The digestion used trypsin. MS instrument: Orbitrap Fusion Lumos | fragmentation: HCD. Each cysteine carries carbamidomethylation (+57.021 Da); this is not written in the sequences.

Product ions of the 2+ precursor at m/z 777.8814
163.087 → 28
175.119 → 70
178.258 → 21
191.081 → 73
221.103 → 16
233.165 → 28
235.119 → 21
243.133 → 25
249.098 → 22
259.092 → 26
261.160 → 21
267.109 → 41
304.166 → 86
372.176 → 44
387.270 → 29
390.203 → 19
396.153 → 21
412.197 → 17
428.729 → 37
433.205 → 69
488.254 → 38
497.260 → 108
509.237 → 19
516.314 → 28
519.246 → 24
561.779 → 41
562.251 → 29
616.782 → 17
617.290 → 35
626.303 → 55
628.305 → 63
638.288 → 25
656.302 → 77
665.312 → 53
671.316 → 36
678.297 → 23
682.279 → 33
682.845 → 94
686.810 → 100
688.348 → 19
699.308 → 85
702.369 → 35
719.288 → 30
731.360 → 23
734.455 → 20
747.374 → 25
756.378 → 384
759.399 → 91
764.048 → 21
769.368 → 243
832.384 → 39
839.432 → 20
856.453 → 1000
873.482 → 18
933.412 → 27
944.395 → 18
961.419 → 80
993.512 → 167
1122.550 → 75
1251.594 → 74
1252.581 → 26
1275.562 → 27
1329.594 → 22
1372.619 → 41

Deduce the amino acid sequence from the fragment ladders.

In neutral form, the 2+ precursor at m/z 777.8814 has a mass of 1553.748 Da.

The y ions, taken from the C-terminus, build up from water plus a proton (19.018):
y1 175.119: +156.101 = R
y3 387.270: +212.151 = a gap consistent with L/I + V
y4 516.314: +129.044 = E
y? 759.399: +243.085 = a gap consistent with D + Q, or E + N, or G + W
y? 856.453: +97.054 = P
y? 993.512: +137.059 = H
y? 1122.550: +129.038 = E
y? 1251.594: +129.044 = E
Whole peptide (MH+) minus the last y ion: 303.16 = a gap consistent with F + R

From the N-terminus, the b series, with one proton (1.007) as its origin:
b1 191.081: +190.074 = F with the terminal +43.01
b2 304.166: +113.085 = L/I
b3 433.205: +129.039 = E
b4 562.251: +129.046 = E
b5 699.308: +137.057 = H

Together the steps give [+43.0058]-FLEEHP(243.085 Da)E(212.151 Da)R, with each open stretch written as its mass. Each L may be isoleucine.

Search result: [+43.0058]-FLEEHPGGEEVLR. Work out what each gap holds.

GGE accounts for the 243.085 gap (calc. 243.086).
VL accounts for the 212.151 gap (calc. 212.152).
Its calculated mass is 1553.747 Da, and the precursor gives 1553.748.

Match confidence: 85%
Peak labels: 163.087 a1 | 175.119 y1 | 191.081 b1 | 235.119 int. HP | 243.133 int. LE | 249.098 int. EH-H2O | 259.092 int. EE | 267.109 int. EH | 304.166 b2 | 372.176 int. LEE | 387.270 y3 | 396.153 int. EEH | 428.729 y8^2 | 433.205 b3 | 488.254 y9-H2O^2 | 497.260 y9^2 | 509.237 int. LEEH | 516.314 y4 | 561.779 y10^2 | 562.251 b4 | 617.290 y11-H2O^2 | 626.303 y11^2 | 671.316 a5 | 682.845 y12^2 | 699.308 b5 | 759.399 y7 | 769.368 parent-NH3^2 | 839.432 y8-NH3 | 856.453 y8 | 993.512 y9 | 1122.550 y10 | 1251.594 y11